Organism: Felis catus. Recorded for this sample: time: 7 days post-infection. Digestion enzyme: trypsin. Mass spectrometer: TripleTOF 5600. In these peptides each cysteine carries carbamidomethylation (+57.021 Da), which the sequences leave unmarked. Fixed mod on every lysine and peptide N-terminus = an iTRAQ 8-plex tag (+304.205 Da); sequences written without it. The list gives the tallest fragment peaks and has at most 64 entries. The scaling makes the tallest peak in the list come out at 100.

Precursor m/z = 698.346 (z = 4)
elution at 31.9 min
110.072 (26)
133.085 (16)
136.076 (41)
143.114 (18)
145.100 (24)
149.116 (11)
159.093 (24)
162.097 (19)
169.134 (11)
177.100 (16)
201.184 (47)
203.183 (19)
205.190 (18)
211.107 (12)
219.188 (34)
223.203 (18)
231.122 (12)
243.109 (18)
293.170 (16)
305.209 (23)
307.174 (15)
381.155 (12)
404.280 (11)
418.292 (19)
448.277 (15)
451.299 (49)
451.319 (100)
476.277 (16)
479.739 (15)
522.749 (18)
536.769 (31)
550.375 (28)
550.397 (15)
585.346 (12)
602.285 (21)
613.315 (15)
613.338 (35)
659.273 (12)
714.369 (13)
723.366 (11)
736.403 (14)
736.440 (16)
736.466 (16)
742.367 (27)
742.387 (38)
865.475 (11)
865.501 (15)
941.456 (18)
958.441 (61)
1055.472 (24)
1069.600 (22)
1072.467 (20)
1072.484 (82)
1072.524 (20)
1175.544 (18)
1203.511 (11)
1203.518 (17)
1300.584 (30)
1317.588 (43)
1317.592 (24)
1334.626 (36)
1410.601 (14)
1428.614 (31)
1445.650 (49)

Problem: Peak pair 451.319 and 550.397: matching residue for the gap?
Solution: A residue mass of 99.068, that of valine (V), matches the observed gap of 99.078.

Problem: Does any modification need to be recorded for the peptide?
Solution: No, none to report.

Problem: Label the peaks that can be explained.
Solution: 110.072 [imm H] | 136.076 [imm Y] | 243.109 [internal NQ] | 307.174 [b3(2+)] | 381.155 [internal NHE] | 448.277 [a2] | 451.319 [y1] | 476.277 [b2] | 479.739 [b6(2+)] | 550.397 [y2] | 585.346 [a3] | 602.285 [b8(2+)] | 613.338 [b3] | 736.440 [y4] | 742.387 [b4] | 865.501 [y5] | 958.441 [b6] | 1055.472 [b7-NH3] | 1069.600 [y7] | 1072.484 [b7] | 1175.544 [a8] | 1203.518 [b8] | 1300.584 [b9-NH3] | 1317.588 [b9] | 1428.614 [b10-NH3] | 1445.650 [b10]

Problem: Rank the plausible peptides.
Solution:
#1 GNHETDNMNQIYGFEGEVK - 0.99

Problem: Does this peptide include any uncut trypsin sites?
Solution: Missed sites: 0.

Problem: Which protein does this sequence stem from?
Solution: Serine/threonine-protein phosphatase (PPP5C, A0ABI8A694), residues 376 to 394.

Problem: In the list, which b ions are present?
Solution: b2, b3, b4, b6, b7, b8, b9 and b10.

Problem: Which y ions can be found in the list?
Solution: y1, y2, y4, y5 and y7.